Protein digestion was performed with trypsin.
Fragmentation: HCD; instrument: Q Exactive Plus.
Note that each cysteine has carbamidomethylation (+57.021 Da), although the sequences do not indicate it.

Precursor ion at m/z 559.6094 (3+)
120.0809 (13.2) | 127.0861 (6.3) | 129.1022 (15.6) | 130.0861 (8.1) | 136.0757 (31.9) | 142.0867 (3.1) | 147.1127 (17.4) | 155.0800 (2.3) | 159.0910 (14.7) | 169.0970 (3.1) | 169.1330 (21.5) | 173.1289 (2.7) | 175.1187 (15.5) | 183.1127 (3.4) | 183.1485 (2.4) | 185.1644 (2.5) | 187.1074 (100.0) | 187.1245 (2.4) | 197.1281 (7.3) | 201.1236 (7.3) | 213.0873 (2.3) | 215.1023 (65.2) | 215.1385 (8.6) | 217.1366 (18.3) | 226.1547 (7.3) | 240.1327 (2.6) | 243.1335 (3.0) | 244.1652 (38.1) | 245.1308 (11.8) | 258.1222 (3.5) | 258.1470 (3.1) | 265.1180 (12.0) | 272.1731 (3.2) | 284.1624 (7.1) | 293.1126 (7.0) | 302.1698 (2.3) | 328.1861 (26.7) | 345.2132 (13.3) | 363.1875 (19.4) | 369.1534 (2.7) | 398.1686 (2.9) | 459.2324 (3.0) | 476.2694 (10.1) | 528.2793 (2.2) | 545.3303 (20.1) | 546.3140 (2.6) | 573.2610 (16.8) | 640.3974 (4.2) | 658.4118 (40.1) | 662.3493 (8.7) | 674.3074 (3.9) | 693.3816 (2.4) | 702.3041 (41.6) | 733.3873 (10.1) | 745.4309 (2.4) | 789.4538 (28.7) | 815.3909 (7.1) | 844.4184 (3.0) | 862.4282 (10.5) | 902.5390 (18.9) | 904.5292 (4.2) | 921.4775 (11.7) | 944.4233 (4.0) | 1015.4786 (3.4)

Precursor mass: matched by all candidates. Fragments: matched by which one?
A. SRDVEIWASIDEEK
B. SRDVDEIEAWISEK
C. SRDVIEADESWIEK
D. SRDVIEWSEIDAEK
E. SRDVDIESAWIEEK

Answer B: SRDVDEIEAWISEK. Series b and y, matched ions: 1 for A, 10 for B, 3 for C, 1 for D and 4 for E.

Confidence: 0.99
Peak labels: y1-H2O (129.1022); y1-NH3 (130.0861); y1 (147.1127); Imm-W (159.0910); y2-H2O (258.1470); y3 (363.1875); y4 (476.2694); b5 (573.2610); y5 (662.3493); a6 (674.3074); b6 (702.3041); y6 (733.3873); b7 (815.3909); y7-H2O (844.4184); y7 (862.4282); b8 (944.4233)